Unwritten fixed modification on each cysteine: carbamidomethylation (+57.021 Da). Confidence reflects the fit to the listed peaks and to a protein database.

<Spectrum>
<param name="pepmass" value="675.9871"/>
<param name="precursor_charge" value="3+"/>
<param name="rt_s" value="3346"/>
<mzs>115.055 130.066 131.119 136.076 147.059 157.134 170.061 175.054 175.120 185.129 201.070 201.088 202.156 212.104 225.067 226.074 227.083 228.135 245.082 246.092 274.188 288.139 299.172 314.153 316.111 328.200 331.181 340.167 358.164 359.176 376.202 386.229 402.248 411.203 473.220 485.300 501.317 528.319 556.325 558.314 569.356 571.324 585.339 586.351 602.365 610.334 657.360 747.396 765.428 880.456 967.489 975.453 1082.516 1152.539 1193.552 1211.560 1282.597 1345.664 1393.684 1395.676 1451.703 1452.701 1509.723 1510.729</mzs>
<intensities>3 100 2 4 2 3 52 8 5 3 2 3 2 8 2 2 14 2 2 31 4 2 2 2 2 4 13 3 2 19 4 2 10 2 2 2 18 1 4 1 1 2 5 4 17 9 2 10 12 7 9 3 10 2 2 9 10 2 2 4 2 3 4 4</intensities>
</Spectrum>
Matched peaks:
- 136.08: imm. Y
- 175.12: y1
- 274.19: y2
- 402.25: y3
- 501.32: y4
- 585.34: y5-NH3
- 602.37: y5
- 765.43: y6
- 880.46: y7
- 967.49: y8
- 1082.52: y9
- 1193.55: y10-H2O
- 1211.56: y10
- 1282.60: y11
- 1395.68: y12
- 1452.70: y13
Top hit: (+43.01)-CALWGLAEDSDYTVQVR
Conf.: 99%
Share of listed intensity explained: 27%
Backbone bonds with an ion: 13 of 16
Neutral mass: 2024.939 Da

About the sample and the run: In terms of species, the sample is from Homo sapiens. Frag. method: HCD.